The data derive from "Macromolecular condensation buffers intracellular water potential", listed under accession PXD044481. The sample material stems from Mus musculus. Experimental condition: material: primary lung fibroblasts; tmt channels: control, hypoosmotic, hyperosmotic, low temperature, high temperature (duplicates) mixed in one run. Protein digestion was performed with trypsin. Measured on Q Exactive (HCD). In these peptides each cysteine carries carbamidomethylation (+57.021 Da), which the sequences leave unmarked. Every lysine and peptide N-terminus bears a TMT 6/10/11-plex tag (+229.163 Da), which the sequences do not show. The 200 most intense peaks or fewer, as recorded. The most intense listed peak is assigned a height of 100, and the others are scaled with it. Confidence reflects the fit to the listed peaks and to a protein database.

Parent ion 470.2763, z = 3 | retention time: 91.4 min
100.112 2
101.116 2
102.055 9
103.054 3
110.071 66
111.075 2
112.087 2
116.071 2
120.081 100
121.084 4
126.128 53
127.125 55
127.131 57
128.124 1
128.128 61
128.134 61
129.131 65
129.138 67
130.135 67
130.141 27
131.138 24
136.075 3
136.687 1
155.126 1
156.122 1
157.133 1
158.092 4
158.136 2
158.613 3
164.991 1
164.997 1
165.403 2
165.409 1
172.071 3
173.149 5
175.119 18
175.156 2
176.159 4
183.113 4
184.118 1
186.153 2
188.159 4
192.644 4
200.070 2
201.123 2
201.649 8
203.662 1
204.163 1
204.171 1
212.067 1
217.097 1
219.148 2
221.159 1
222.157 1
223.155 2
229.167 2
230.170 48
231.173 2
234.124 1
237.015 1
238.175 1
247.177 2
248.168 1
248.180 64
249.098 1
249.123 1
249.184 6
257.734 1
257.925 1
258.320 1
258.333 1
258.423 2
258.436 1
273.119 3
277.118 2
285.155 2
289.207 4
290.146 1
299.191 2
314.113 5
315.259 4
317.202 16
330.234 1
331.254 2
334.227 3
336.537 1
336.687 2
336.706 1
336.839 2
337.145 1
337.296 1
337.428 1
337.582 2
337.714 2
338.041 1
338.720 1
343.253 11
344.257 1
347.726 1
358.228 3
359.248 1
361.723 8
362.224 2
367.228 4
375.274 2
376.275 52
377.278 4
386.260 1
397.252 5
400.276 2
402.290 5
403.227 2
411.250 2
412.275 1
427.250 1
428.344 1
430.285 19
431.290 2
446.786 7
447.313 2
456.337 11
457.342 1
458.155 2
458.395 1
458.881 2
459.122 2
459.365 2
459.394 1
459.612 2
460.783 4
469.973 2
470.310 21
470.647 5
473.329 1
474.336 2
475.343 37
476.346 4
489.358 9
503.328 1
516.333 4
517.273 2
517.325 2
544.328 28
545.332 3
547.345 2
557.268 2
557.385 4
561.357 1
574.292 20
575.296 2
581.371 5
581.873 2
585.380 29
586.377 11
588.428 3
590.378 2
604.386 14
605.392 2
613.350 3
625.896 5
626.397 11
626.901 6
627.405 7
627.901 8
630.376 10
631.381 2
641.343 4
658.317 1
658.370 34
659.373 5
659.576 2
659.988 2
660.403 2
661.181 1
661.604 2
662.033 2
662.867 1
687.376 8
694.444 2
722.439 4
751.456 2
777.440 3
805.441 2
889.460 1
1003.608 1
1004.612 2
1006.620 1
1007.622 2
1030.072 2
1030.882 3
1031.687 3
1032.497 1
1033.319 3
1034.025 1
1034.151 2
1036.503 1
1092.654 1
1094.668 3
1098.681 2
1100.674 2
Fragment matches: 376.275 (y1), 475.343 (y2), 238.175 (y2(2+)), 604.386 (y3), 751.456 (y4), 317.202 (b1), 430.285 (b2), 544.328 (b3), 658.370 (b4), 805.441 (b5), 359.248 (y1-NH3), 586.377 (y3-H2O), 367.228 (y4-H2O(2+)), 412.275 (b2-H2O), 641.343 (b4-NH3), 289.207 (a1), 402.290 (a2), 516.333 (a3), 630.376 (a4), 777.440 (a5), 102.055 (imm(E)), 120.081 (imm(F)), 230.170 (intact tag), 126.128 (reporter ion), 127.125 (reporter ion), 127.131 (reporter ion), 128.124 (reporter ion), 128.128 (reporter ion), 128.134 (reporter ion), 129.131 (reporter ion), 129.138 (reporter ion), 130.135 (reporter ion), 130.141 (reporter ion), 131.138 (reporter ion), 121.084 (imm(F) isotope), 231.173 (intact tag isotope), 377.278 (y1 isotope), 431.290 (b2 isotope), 476.346 (y2 isotope), 545.332 (b3 isotope), 605.392 (y3 isotope), 631.381 (a4 isotope), 659.373 (b4 isotope)
Top candidate: SINNFEVK, 0.99
Precursor mass error: -4.0 ppm
Explained intensity: 62%
Backbone bonds with an ion: 7 of 7
From protein: Caspase-3 (Casp3, P70677)
Observed mass: 1407.807 Da